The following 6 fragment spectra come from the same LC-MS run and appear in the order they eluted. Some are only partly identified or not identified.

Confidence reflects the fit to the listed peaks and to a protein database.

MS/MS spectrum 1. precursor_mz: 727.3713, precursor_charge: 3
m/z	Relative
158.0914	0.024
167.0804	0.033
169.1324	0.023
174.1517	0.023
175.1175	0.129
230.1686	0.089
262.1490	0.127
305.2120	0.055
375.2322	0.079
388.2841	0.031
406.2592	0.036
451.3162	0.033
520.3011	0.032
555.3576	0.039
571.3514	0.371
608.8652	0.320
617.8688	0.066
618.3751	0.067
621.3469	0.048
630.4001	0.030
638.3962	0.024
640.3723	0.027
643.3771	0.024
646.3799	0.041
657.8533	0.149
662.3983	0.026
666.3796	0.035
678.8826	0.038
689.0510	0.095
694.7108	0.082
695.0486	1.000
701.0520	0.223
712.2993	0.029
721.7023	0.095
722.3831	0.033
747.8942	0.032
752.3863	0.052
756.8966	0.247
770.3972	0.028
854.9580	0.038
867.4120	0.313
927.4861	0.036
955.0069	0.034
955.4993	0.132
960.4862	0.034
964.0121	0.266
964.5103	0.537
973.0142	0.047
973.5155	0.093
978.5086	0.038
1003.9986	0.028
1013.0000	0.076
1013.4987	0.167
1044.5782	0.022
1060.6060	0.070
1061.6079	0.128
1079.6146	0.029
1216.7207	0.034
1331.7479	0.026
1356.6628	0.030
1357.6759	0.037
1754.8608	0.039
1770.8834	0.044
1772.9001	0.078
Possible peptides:
1. [+304.2071]-TNTMNGSK[+304.2071]S[+79.9663]PVISR | 80%
2. [+304.2071]-TNTMNGS[+79.9663]K[+304.2071]SPVISR | 5%
The peaks do not settle the modification site.
Neutral mass: 2179.092 Da
Fragment annotation (first sequence): 158.0914 -> y1-NH3, 175.1175 -> y1, 262.1490 -> y2, 305.2120 -> tag ion, 375.2322 -> y3, 406.2592 -> b1, 520.3011 -> b2, 571.3514 -> y5, 608.8652 -> y9-H3PO4++, 621.3469 -> b3, 640.3723 -> y6-H3PO4, 657.8533 -> y9++, 721.7023 -> p-NH3+++, 752.3863 -> b4, 1216.7207 -> y9-H3PO4

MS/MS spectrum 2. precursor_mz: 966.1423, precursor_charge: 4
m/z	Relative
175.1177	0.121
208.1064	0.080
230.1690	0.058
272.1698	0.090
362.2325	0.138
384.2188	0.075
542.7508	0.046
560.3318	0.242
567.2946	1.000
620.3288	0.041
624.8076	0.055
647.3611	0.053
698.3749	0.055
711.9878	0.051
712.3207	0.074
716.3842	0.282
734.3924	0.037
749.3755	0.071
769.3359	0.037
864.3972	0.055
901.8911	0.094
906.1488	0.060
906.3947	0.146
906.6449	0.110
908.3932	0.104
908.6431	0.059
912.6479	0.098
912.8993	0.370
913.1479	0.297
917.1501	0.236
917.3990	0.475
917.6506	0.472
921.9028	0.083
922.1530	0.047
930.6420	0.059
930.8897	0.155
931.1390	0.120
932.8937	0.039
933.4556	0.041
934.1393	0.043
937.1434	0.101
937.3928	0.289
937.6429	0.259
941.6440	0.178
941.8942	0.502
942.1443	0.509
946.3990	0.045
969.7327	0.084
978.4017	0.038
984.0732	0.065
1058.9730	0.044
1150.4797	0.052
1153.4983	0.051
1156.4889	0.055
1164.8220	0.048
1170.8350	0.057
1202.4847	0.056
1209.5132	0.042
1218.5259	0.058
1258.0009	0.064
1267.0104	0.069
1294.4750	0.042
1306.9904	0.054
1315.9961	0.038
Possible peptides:
1. [+304.2071]-GPTSS[+79.9663]PC[+57.0215]EEEGDEGEEDRTS[+79.9663]DLRDEASSVTR | 60%
2. [+304.2071]-GPTSS[+79.9663]PC[+57.0215]EEEGDEGEEDRT[+79.9663]SDLRDEASSVTR | 25%
The peaks do not settle the modification site.
Source protein: Zinc finger CCCH domain-containing protein 18 (ZC3H18, Q86VM9); Neutral mass: 3860.540 Da
Fragment annotation (first sequence): 175.1177 -> y1, 362.2325 -> b1, 560.3318 -> b3, 567.2946 -> y10++, 620.3288 -> y6, 624.8076 -> y11++, 647.3611 -> b4, 716.3842 -> b5-H3PO4, 749.3755 -> y7, 864.3972 -> y8, 941.6440 -> p-H3PO4++++, 941.8942 -> p-H3PO4++++ 13C, 942.1443 -> p-H3PO4++++ 13C2, 1153.4983 -> y21-H3PO4++, 1202.4847 -> y21++, 1258.0009 -> y22-H2O++, 1267.0104 -> y22++, 1315.9961 -> b21-H3PO4++

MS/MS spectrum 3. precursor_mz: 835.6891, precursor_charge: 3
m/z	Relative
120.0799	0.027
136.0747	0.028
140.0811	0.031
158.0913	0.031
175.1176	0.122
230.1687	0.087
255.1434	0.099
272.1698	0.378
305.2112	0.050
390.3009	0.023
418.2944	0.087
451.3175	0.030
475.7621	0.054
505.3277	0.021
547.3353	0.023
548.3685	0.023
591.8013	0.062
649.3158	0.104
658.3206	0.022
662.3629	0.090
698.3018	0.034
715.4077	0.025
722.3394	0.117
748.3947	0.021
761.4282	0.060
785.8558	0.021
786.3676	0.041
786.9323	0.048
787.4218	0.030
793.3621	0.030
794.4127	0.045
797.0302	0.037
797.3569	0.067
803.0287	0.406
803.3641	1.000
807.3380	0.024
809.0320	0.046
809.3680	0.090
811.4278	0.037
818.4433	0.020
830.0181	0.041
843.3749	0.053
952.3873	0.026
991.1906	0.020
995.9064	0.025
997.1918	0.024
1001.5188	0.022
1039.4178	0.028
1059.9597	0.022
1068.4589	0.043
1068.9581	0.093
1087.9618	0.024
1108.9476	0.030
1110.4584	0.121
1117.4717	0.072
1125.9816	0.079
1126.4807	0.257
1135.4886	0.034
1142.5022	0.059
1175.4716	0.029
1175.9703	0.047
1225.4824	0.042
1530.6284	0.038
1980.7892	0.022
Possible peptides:
1. [+304.2071]-LSSSDRYS[+79.9663]DASDDSFSEPR | 99%
Mods: a TMTpro tag on the N-terminus and phosphorylation on S8; Calculated mass: 2504.0665 Da; Bond coverage: 11 of 18; Neutral mass: 2504.045 Da
Fragment annotation: 120.0799 -> imm(F), 136.0747 -> imm(Y), 158.0913 -> y1-NH3, 175.1176 -> y1, 255.1434 -> y2-NH3, 272.1698 -> y2, 305.2112 -> tag ion, 390.3009 -> a1, 418.2944 -> b1, 475.7621 -> b6++, 505.3277 -> b2, 591.8013 -> b8-H3PO4++, 649.3158 -> b9-H3PO4++, 698.3018 -> b9++, 722.3394 -> y6, 785.8558 -> b12-H3PO4++, 794.4127 -> b5, 803.0287 -> p-H3PO4+++, 803.3641 -> p-H3PO4+++ 13C, 807.3380 -> y14-H3PO4++, 830.0181 -> p-NH3+++, 843.3749 -> b13-H3PO4++, 952.3873 -> y8, 1039.4178 -> y9, 1068.4589 -> b17-H3PO4++, 1068.9581 -> b17-H3PO4++ 13C, 1108.9476 -> b17-NH3++, 1110.4584 -> y10, 1225.4824 -> y11

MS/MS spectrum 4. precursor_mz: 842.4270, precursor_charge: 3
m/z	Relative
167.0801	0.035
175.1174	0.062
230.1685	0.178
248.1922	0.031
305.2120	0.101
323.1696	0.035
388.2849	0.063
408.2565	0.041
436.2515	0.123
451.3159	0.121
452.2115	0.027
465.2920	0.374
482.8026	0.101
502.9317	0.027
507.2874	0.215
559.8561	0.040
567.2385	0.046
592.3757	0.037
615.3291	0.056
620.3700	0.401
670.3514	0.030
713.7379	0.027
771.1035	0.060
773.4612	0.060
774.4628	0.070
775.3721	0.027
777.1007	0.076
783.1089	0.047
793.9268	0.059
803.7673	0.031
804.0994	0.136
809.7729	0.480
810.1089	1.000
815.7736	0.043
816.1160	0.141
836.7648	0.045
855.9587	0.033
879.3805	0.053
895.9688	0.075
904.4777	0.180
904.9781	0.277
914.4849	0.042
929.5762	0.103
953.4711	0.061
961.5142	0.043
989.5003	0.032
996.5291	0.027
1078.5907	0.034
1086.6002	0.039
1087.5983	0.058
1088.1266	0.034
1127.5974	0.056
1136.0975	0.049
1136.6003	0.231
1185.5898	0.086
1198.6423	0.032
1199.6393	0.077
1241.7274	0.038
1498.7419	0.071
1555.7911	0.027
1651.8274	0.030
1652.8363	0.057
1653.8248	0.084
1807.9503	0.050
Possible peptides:
1. [+304.2071]-MALPPQEDATAS[+79.9663]PPRQK[+304.2071] | 85%
Mods: a TMTpro tag on the N-terminus, phosphorylation on S12 and a TMTpro tag on K17; Calculated mass: 2524.3006 Da; Bond coverage: 6 of 16; Source protein: Serine/arginine repetitive matrix protein 2 (SRRM2, Q9UQ35); Neutral mass: 2524.259 Da
Fragment annotation: 305.2120 -> tag ion, 323.1696 -> PPQ internal, 408.2565 -> a1, 436.2515 -> b1, 451.3159 -> y1, 452.2115 -> PPQE internal, 465.2920 -> y5++, 507.2874 -> b2, 567.2385 -> PPQED internal, 592.3757 -> a3, 620.3700 -> b3, 670.3514 -> y9++, 809.7729 -> p-H3PO4+++, 810.1089 -> p-H3PO4+++ 13C, 836.7648 -> p-NH3+++, 855.9587 -> y13-H3PO4++, 904.4777 -> y14-H3PO4++, 904.9781 -> y14-H3PO4++ 13C, 929.5762 -> y5, 953.4711 -> y14++, 996.5291 -> y16-H3PO4++, 1241.7274 -> y9-H3PO4, 1498.7419 -> b12-H3PO4, 1807.9503 -> y14-H3PO4

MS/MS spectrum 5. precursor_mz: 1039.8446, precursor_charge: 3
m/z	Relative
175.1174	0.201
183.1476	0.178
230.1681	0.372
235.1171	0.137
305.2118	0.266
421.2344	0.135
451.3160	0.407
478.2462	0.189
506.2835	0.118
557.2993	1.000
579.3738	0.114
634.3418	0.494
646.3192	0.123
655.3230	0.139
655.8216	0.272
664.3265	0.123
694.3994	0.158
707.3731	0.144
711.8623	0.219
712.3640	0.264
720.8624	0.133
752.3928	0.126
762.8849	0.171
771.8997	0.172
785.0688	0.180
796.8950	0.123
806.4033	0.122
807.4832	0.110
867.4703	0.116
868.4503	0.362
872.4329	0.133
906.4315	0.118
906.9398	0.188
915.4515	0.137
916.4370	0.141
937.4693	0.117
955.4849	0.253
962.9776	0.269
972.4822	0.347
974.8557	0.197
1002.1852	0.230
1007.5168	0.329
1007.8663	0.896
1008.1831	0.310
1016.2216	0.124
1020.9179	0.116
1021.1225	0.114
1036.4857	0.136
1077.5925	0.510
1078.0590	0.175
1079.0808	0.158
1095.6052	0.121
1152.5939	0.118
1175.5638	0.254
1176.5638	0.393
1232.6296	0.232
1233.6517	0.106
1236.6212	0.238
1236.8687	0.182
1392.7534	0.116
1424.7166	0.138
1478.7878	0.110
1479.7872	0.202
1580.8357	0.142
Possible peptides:
1. [+304.2071]-NSQPHSPTSSLTSGGSLPLLQS[+79.9663]PPSTR | 85%
Mods: a TMTpro tag on the N-terminus and phosphorylation on S22; Calculated mass: 3116.5464 Da; Bond coverage: 10 of 26; Neutral mass: 3116.512 Da
Fragment annotation: 175.1174 -> y1, 235.1171 -> PH internal, 305.2118 -> tag ion, 478.2462 -> b6++, 506.2835 -> b2, 557.2993 -> y5, 634.3418 -> b3, 655.3230 -> b10-H2O++, 655.8216 -> b10-NH3++, 664.3265 -> b10++, 711.8623 -> b11-H2O++, 712.3640 -> b11-H2O++ 13C, 720.8624 -> b11++, 762.8849 -> b12-NH3++, 806.4033 -> b13-NH3++, 867.4703 -> y8-H3PO4, 868.4503 -> b5, 906.4315 -> b16-H2O++, 906.9398 -> b16-NH3++, 915.4515 -> b16++, 937.4693 -> b6-H2O, 955.4849 -> b6, 962.9776 -> b17-H2O++, 1077.5925 -> y10-H3PO4, 1175.5638 -> y10, 1478.7878 -> y15-H3PO4

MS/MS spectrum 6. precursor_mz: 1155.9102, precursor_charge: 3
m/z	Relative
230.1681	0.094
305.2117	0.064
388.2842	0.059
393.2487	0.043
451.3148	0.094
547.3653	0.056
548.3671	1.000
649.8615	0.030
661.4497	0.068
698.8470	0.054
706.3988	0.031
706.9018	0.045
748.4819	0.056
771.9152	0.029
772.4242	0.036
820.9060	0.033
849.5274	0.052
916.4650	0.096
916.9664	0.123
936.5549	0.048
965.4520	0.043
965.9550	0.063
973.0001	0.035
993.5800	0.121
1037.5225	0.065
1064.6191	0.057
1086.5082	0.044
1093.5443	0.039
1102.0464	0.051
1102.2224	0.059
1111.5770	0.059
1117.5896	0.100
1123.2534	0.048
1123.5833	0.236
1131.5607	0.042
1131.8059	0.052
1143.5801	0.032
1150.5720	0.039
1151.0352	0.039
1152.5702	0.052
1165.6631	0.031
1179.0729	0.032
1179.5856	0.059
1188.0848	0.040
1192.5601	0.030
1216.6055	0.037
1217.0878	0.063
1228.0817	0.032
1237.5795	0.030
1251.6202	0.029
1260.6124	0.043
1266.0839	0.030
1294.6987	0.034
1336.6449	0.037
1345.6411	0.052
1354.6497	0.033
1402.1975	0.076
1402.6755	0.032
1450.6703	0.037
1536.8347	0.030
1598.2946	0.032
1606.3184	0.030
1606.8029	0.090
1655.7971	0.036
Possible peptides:
1. [+304.2071]-S[+79.9663]FSK[+304.2071]EELMSSDLEETAGSTSIPK[+304.2071] | 75%
2. [+304.2071]-SFS[+79.9663]K[+304.2071]EELMSSDLEETAGSTSIPK[+304.2071] | 25%
The peaks do not settle the modification site.
Source protein: Nucleolar protein 56 (NOP56, O00567); Neutral mass: 3464.709 Da
Fragment annotation (first sequence): 305.2117 -> tag ion, 451.3148 -> y1, 548.3671 -> y2, 649.8615 -> b6-H3PO4++, 661.4497 -> y3, 698.8470 -> b6++, 706.3988 -> b7-H3PO4++, 706.9018 -> b7-H3PO4++ 13C, 748.4819 -> y4, 771.9152 -> b8-H3PO4++, 820.9060 -> b8++, 849.5274 -> y5, 916.4650 -> b11-H3PO4++, 916.9664 -> b11-H3PO4++ 13C, 936.5549 -> y6, 965.4520 -> b11++, 965.9550 -> b11++ 13C, 973.0001 -> b12-H3PO4++, 993.5800 -> y7, 1037.5225 -> b13-H3PO4++, 1064.6191 -> y8, 1086.5082 -> b13++, 1102.0464 -> b14-H3PO4++, 1123.2534 -> p-H3PO4+++, 1151.0352 -> b14++, 1152.5702 -> b15-H3PO4++, 1165.6631 -> y9, 1188.0848 -> b16-H3PO4++, 1192.5601 -> b15-H2O++, 1216.6055 -> b17-H3PO4++, 1228.0817 -> b16-H2O++, 1294.6987 -> y10, 1450.6703 -> b21-H2O++, 1536.8347 -> y12

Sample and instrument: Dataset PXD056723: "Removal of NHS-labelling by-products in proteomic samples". The study's record names Homo sapiens and Bos taurus. Recorded for this sample: strain: Expi293; material: cell line tryptic peptides; treatment: pooled quench conditions; extract: phosphopeptide enriched (Zr IMAC); pooled channels: Tris, hydroxylamine, methylamine quench. Digestion of the proteins employed trypsin. The peptide ions were fragmented by HCD; the mass spectrometer was Orbitrap Ascend.